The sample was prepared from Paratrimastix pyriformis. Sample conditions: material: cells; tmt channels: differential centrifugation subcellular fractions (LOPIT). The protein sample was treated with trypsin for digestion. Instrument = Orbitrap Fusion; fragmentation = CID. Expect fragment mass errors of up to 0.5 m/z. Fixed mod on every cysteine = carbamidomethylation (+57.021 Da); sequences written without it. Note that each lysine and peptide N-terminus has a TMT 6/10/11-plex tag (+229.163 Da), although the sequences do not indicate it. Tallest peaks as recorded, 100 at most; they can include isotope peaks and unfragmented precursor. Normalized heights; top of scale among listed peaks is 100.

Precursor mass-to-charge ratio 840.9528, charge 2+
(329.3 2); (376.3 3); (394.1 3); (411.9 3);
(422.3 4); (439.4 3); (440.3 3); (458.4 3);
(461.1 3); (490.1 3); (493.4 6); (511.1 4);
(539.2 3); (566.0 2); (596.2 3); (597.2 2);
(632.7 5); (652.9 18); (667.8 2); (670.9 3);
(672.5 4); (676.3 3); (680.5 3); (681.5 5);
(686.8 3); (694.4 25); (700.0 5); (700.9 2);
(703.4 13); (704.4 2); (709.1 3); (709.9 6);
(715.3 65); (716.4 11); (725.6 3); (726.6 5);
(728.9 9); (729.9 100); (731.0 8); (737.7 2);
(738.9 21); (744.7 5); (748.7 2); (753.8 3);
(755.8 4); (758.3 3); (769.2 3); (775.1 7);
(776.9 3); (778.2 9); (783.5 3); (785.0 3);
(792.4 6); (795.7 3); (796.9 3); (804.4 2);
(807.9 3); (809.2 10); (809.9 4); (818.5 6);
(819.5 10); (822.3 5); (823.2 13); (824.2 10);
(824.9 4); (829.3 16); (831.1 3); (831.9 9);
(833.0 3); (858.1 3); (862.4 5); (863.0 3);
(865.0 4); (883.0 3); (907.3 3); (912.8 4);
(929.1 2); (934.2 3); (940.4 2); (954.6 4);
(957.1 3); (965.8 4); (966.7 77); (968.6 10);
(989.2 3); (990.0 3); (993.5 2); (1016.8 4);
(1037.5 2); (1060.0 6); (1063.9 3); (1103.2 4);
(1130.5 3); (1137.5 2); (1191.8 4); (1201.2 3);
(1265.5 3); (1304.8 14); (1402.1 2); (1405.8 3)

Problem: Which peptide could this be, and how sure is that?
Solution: VSQQFFPQLTAW
Match probability: 99%
Alternatives: none

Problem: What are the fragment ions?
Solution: 329.3 [b1], 672.5 [b4], 715.3 [y6], 716.4 [y6 13C], 819.5 [b5], 831.9 [parent-18^2], 966.7 [b6], 1191.8 [b8], 1304.8 [b9], 1405.8 [b10]